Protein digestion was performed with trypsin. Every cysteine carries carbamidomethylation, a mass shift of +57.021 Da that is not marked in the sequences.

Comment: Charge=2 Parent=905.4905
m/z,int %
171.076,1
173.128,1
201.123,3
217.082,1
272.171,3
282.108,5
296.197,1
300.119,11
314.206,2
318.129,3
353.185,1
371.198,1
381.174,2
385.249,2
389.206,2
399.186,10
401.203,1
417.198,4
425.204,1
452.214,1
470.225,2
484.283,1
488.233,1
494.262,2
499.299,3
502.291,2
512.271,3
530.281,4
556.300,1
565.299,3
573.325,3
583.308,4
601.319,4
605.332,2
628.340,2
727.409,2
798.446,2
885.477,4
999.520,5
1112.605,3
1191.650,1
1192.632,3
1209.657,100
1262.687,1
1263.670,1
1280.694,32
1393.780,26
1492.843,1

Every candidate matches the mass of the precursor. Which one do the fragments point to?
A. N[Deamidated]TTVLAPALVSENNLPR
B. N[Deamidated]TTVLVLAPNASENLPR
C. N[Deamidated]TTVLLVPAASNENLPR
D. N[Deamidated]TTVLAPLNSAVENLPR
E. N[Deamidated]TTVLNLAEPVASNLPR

Candidate D: N[Deamidated]TTVLAPLNSAVENLPR. Matched b and y ions stand at 14 for A, 11 for B, 11 for C, 18 for D and 10 for E.

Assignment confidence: very high, 98%
Annotated peaks: 173.128 is internal TV-CO | 201.123 is internal TV | 217.082 is b2 | 272.171 is y2 | 296.197 is internal TVL-H2O | 300.119 is b3-H2O | 314.206 is internal TVL | 318.129 is b3 | 389.206 is a4 | 399.186 is b4-H2O | 417.198 is b4 | 499.299 is y4 | 512.271 is b5-H2O | 530.281 is b5 | 573.325 is a6 | 583.308 is b6-H2O | 601.319 is b6 | 605.332 is y11^2 | 628.340 is y5 | 727.409 is y6 | 798.446 is y7 | 885.477 is y8 | 999.520 is y9 | 1112.605 is y10 | 1191.650 is y11-H2O | 1192.632 is y11-NH3 | 1209.657 is y11 | 1262.687 is y12-H2O | 1263.670 is y12-NH3 | 1280.694 is y12 | 1393.780 is y13 | 1492.843 is y14